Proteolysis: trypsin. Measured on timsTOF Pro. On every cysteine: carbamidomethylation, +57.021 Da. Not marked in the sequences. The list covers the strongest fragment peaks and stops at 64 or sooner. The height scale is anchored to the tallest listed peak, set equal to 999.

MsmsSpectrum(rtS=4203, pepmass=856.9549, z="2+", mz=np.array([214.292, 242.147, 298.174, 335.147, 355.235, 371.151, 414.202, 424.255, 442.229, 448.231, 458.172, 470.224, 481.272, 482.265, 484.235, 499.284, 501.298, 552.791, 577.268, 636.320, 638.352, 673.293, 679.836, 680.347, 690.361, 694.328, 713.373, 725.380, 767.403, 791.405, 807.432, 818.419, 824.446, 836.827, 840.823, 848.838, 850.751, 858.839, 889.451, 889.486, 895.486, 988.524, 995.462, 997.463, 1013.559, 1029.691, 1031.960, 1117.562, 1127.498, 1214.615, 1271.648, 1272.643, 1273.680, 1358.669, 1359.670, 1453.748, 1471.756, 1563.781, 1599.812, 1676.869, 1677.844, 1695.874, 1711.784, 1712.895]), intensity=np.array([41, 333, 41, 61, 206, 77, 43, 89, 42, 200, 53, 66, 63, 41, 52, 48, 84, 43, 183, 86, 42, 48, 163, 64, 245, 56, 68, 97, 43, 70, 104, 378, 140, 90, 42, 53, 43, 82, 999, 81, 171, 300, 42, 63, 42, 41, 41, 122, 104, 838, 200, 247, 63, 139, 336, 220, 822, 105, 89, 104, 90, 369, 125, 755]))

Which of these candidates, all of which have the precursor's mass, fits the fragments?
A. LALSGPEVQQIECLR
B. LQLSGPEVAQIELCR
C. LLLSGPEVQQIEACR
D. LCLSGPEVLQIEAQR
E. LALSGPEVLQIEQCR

Option B: LQLSGPEVAQIELCR. b and y ions with a match: 8 for A, 21 for B, 2 for C, 1 for D and 4 for E.

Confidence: 0.99
Assigned peaks: 242.15 b2; 335.15 y2; 355.24 b3; 424.26 b4-H2O; 442.23 AQIE internal; 448.23 y3; 481.27 b5-H2O; 482.27 b5-NH3; 499.28 b5; 577.27 y4; 636.32 y11²⁺; 638.35 PEVAQI internal; 679.84 y12²⁺; 690.36 y5; 725.38 b7; 791.41 y14-H2O²⁺; 807.43 b8-NH3; 818.42 y6; 824.45 b8; 889.45 y7; 895.49 b9; 988.52 y8; 1117.56 y9; 1214.62 y10; 1271.65 y11; 1272.64 y11 M+1; 1358.67 y12; 1453.75 y13-H2O; 1471.76 y13; 1599.81 y14; 1712.90 prec